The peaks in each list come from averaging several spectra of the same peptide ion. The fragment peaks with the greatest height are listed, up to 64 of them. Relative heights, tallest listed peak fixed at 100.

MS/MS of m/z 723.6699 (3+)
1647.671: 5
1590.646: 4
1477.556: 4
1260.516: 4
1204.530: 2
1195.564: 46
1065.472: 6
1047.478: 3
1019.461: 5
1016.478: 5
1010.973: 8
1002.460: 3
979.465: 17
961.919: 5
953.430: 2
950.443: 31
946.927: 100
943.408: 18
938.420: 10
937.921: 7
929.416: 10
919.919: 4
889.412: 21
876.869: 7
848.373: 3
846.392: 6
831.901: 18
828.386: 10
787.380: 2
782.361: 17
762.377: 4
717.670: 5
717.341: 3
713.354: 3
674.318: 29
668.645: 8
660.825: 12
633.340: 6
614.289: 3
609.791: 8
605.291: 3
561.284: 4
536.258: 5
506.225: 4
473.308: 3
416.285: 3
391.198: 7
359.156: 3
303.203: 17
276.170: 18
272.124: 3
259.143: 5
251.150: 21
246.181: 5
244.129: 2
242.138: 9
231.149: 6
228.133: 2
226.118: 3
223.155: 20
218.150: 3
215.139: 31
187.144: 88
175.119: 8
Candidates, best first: {"FKDDVN[Deamidated]EVRN[Deamidated]GMEC[Carbamidomethyl]GIGVK": "confident, 98%"}
PTMs: deamidation on N6, deamidation on N10 and carbamidomethylation on C14 | Theoretical neutral mass: 2167.9878 Da | Bonds covered: 13 of 18 | From protein: Translation initiation factor IF-2 (infB, P0A705) | Position in protein: 848-866 | Stretches of unproven order: F1-K2, N6-E7, V8-R9, G11-M12, V18-K19
Ions assigned: 950.443: y9, 276.170: b2, 303.203: y3, 660.825: y12(2+), 938.420: y17-H2O(2+), 391.198: b3, 1065.472: y10, 633.340: y6, 246.181: y2, 259.143: b2-NH3, 717.670: precursor-H2O(3+), 762.377: y7, 506.225: b4, 473.308: y5, 1002.460: y18-H2O(2+), 359.156: int. KDD, 416.285: y4, 605.291: b5, 228.133: int. GIG, 1204.530: y11-NH3

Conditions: Sample source (organism): Escherichia coli. Fragmentation = HCD.